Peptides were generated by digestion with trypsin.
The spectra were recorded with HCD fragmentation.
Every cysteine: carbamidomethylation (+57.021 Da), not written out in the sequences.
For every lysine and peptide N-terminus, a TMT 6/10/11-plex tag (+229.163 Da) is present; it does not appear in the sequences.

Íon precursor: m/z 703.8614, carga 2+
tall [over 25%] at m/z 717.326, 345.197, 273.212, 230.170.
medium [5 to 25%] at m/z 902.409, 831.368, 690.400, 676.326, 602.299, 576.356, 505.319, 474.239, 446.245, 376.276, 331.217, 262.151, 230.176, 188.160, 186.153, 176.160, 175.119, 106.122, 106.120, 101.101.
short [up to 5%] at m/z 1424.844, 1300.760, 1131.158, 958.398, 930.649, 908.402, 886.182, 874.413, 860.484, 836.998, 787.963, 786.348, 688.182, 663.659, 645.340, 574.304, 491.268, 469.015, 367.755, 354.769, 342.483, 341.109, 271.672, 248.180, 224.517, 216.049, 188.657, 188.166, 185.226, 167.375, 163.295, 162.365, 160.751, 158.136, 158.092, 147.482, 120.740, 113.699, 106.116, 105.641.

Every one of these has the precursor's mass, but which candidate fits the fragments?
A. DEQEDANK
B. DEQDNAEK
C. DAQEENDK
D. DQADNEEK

Chosen: B (DEQDNAEK).

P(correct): 99%
Explained peaks: cleaved tag (230.17), b1 (345.20), y1 (376.28), a2 (446.25), b2 (474.24), y2 (505.32), a3 (574.30), y3 (576.36), b3 (602.30), y4 (690.40), b4 (717.33), b5 (831.37), a6 (874.41), b6 (902.41)